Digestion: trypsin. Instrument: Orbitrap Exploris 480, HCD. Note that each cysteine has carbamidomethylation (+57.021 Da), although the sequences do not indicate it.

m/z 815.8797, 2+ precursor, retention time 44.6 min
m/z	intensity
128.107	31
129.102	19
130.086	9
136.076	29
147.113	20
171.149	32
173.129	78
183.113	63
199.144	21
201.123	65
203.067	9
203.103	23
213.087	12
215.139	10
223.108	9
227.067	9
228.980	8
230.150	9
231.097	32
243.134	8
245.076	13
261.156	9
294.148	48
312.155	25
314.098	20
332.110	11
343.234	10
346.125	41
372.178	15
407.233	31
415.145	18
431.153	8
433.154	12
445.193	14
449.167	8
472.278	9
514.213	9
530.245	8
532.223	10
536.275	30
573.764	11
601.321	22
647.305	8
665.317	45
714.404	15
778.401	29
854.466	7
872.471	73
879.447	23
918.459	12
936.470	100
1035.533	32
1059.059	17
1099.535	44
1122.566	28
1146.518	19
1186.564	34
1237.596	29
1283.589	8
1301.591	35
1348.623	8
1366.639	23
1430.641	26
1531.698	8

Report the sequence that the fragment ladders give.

The 2+ precursor at m/z 815.8797 corresponds to a neutral mass of 1629.745 Da.

We read the y series from the C-terminus, starting from water plus a proton (19.018):
y1 147.113: +128.095 = K
y2 294.148: +147.035 = M(+15.99)
y3 407.233: +113.085 = L/I
y4 536.275: +129.042 = E
y5 665.317: +129.042 = tentatively E
y6 778.401: +113.084 = L/I
y7 879.447: +101.046 = T
y8 936.470: +57.023 = G
y9 1099.535: +163.065 = Y
y10 1186.564: +87.029 = S
y11 1301.591: +115.027 = D
y12 1430.641: +129.050 = E
Whole peptide (MH+) minus the last y ion: 200.11 = perhaps L/I + S, or T + V (order unknown)

From the N-terminus, the b series, with one proton (1.007) as its origin:
b2 201.123: +200.116 = perhaps L/I + S, or T + V (order unknown)
b4 445.193: +244.070 = perhaps D + E, or M(+15.99) + P (order unknown)
b5 532.223: +87.030 = S

Combined: [200.116 Da]EDSYGTL[129.042 Da]ELM(+15.99)K. These steps give only the mass of each gap. Leu and Ile weigh the same, so both are written L.

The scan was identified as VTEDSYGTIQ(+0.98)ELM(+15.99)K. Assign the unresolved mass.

200.116 = VT (calculated 200.116)
129.042 = Q(+0.98) (calculated 129.043)
Whole peptide: calculated 1629.744 Da, measured 1629.745.

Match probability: 0.99
Peak labels: 147.113 is y1 | 294.148 is y2 | 407.233 is y3 | 536.275 is y4 | 665.317 is y5 | 778.401 is y6 | 879.447 is y7 | 936.470 is y8 | 1099.535 is y9 | 1186.564 is y10 | 1301.591 is y11 | 1430.641 is y12 | 201.123 is b2 | 445.193 is b4 | 532.223 is b5 | 129.102 is y1-H2O | 130.086 is y1-NH3 | 230.150 is y2-CH4SO | 343.234 is y3-CH4SO | 472.278 is y4-CH4SO | 601.321 is y5-CH4SO | 647.305 is y5-H2O | 714.404 is y6-CH4SO | 872.471 is y8-CH4SO | 918.459 is y8-H2O | 1035.533 is y9-CH4SO | 1122.566 is y10-CH4SO | 1237.596 is y11-CH4SO | 1283.589 is y11-H2O | 1366.639 is y12-CH4SO | 183.113 is b2-H2O | 312.155 is b3-H2O | 514.213 is b5-H2O | 173.129 is a2 | 203.067 is int DS | 203.103 is int TE-CO | 213.087 is int TE-H2O | 215.139 is int TI | 227.067 is int ED-H2O | 231.097 is int TE | 243.134 is int IQ(+0.98) | 245.076 is int ED | 314.098 is int EDS-H2O | 332.110 is int EDS | 346.125 is int TED | 372.178 is int IQ(+0.98)E | 433.154 is int TEDS | 136.076 is imm Y